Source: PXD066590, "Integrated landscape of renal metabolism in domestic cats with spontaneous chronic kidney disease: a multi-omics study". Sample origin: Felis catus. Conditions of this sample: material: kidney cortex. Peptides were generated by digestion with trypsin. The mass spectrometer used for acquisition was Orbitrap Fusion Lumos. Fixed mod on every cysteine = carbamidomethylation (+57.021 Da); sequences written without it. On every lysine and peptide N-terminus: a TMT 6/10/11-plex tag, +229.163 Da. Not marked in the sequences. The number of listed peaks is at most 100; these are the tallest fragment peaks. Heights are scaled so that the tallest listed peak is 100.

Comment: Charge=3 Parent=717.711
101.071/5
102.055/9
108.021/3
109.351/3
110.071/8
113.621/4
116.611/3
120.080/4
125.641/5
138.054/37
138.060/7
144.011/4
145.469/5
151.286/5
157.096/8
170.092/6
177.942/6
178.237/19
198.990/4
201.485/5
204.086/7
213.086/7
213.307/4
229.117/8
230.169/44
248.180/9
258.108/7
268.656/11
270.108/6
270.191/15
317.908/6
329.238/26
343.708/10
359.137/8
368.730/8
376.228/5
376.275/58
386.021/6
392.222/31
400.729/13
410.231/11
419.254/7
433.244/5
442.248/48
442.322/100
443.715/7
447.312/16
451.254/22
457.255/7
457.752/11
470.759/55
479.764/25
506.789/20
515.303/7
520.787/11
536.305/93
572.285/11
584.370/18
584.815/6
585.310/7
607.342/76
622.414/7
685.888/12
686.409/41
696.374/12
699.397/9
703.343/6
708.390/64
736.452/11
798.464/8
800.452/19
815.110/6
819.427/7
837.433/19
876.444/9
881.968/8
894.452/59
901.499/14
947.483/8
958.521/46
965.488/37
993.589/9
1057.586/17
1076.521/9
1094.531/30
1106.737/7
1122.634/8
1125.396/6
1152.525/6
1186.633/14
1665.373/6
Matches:
- VLPM(+15.99)NTGVEAGETACK (high, 99%)
Theoretical neutral mass: 2150.1117 Da | Share of listed intensity explained: 58% | Bonds covered: 14 of 15 | Taxon: Felis catus | Neutral mass: 2150.111 Da | Residues the ladder does not order: P3-M4
Peak assignments: {"102.06": "imm. E", "157.10": "int. GV", "229.12": "int. VE", "230.17": "intact tag", "258.11": "int. EAG", "268.66": "y2++", "329.24": "b1", "359.14": "int. PM(+15.99)N", "376.28": "y1", "442.32": "b2", "536.31": "y2", "607.34": "y3", "622.41": "b4-CH4SO", "686.41": "b4", "696.37": "precursor-CH4SO+++", "708.39": "y4", "736.45": "b5-CH4SO", "800.45": "b5", "819.43": "y5-H2O", "837.43": "y5", "876.44": "y6-H2O", "894.45": "y6", "901.50": "b6", "947.48": "y7-H2O", "958.52": "b7", "965.49": "y7", "993.59": "b8-CH4SO", "1057.59": "b8", "1076.52": "y8-H2O", "1094.53": "y8", "1122.63": "b9-CH4SO", "1186.63": "b9"}